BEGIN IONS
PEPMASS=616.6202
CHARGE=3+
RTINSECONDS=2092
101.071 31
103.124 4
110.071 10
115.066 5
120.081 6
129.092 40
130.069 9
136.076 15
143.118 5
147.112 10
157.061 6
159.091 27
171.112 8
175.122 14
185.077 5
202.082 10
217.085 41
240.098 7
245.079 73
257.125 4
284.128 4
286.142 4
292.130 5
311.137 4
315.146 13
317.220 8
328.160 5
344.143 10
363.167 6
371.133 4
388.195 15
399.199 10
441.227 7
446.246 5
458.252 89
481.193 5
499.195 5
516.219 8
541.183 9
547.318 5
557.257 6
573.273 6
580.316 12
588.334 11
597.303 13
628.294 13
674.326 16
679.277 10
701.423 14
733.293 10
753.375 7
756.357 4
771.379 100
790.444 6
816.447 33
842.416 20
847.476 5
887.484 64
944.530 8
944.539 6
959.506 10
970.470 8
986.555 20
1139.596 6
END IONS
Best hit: SNWQYAQQAPTDPWR (99%)
Mods: none | Chemical formula: C83H114N24O25 | Backbone bonds with an ion: 10 of 14 | Termini: one end was not made by the enzyme | Order taken from the database: S1-N2, W3-Q4, A6-Q7, P13-W14
Explained peaks: 101.071: Imm-Q; 136.076: Imm-Y; 159.091: Imm-W; 175.122: y1; 202.082: b2; 328.160: internal-AQQ; 363.167: internal-QYA; 371.133: b3-NH3; 399.199: internal-AQQA; 441.227: y3-NH3; 458.252: y3; 499.195: b4-NH3; 516.219: b4; 573.273: y4; 674.326: y5; 679.277: b5; 733.293: b6-NH3; 753.375: y6-H2O; 771.379: y6; 842.416: y7; 970.470: y8

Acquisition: enzyme=trypsin.